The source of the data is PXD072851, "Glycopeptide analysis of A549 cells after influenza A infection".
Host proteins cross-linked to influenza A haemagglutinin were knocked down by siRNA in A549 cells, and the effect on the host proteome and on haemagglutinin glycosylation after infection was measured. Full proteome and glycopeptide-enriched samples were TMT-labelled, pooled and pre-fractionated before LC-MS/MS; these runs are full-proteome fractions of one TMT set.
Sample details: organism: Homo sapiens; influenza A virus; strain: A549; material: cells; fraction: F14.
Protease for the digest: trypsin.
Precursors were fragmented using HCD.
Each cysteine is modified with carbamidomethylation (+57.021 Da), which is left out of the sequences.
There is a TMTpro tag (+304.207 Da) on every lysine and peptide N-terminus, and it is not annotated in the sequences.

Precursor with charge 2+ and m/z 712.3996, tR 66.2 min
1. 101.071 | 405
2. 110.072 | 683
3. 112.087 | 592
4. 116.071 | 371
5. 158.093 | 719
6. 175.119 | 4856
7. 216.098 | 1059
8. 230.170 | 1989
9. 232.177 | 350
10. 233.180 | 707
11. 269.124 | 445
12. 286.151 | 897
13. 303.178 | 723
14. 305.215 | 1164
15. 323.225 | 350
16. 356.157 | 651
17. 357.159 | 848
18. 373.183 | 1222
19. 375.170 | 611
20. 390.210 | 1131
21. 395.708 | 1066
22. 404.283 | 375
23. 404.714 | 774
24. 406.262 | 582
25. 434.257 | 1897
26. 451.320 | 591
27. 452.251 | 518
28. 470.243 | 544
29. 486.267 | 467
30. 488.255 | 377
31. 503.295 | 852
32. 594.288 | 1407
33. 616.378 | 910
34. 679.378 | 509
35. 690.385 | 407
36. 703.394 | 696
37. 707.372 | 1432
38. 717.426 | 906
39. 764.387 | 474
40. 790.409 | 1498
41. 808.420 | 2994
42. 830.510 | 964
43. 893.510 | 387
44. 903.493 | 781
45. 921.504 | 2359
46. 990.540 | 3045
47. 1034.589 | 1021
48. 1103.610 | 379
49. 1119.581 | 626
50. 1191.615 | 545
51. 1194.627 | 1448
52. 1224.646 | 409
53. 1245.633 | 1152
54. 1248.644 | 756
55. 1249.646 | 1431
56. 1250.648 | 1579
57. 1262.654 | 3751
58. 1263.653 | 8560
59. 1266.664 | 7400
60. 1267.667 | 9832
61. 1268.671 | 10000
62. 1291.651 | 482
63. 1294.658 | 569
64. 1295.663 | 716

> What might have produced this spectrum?
ECLTLLSQR
Reliability: confident
Other contenders: n/a

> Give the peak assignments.
175.12 is y1; 990.54 is y8; 808.42 is b4; 921.50 is b5; 434.26 is b1; 790.41 is b4-H2O; 707.37 is b3; 594.29 is b2; 373.18 is y3-NH3; 305.22 is intact tag; 390.21 is y3; 1034.59 is b6; 830.51 is y7; 616.38 is y5; 717.43 is y6; 286.15 is y2-NH3; 503.30 is y4; 357.16 is CLT-H2O internal; 903.49 is b5-H2O; 303.18 is y2; 158.09 is y1-NH3; 703.39 is parent-H2O^2; 375.17 is CLT internal; 112.09 is immonium R-NH3; 406.26 is a1; 679.38 is a3; 486.27 is y4-NH3; 101.07 is immonium Q; 893.51 is a5; 1103.61 is b7-H2O; 488.26 is CLTL internal

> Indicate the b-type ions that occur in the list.
b1, b2, b3, b4, b5 and b6.

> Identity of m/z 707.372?
The peak at m/z 707.372 is b3: the first 3 residues (ECL), charge 1+.

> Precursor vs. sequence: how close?
The theoretical value, m/z 712.3985, yields a relative error of +1.5 ppm.

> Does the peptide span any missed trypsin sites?
None were missed.